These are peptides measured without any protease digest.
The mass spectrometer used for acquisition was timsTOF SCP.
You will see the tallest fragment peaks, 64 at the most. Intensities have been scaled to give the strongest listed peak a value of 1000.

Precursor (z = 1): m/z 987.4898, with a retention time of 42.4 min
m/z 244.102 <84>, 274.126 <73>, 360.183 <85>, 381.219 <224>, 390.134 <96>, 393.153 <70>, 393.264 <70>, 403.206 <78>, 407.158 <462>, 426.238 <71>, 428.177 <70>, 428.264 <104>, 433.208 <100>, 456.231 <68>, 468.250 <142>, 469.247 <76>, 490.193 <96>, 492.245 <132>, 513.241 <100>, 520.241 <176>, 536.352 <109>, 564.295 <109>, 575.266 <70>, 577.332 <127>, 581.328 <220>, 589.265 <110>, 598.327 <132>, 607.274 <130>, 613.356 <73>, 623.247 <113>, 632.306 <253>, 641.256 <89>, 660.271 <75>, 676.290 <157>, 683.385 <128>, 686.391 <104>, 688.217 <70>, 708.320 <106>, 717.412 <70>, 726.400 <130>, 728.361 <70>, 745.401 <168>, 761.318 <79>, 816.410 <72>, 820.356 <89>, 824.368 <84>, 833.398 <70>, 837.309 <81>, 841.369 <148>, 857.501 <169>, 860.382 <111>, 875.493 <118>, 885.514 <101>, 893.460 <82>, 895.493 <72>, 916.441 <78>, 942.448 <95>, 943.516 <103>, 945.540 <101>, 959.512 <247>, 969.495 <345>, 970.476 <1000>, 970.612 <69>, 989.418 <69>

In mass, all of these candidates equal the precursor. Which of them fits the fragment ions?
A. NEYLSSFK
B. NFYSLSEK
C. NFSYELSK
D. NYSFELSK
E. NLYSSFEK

NEYLSSFK (A). The matched b and y ions number 8 for A, 1 for B, 2 for C, 2 for D and 1 for E.

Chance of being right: 0.99
Peak labels: 381.219 -> y3 | 468.250 -> y4 | 581.328 -> y5 | 244.102 -> b2 | 407.158 -> b3 | 520.241 -> b4 | 607.274 -> b5 | 841.369 -> b7 | 564.295 -> y5-NH3 | 726.400 -> y6-H2O | 589.265 -> b5-H2O | 676.290 -> b6-H2O | 824.368 -> b7-NH3 | 492.245 -> a4 | 969.495 -> precursor-H2O | 970.476 -> precursor-NH3 | 469.247 -> y4 M+1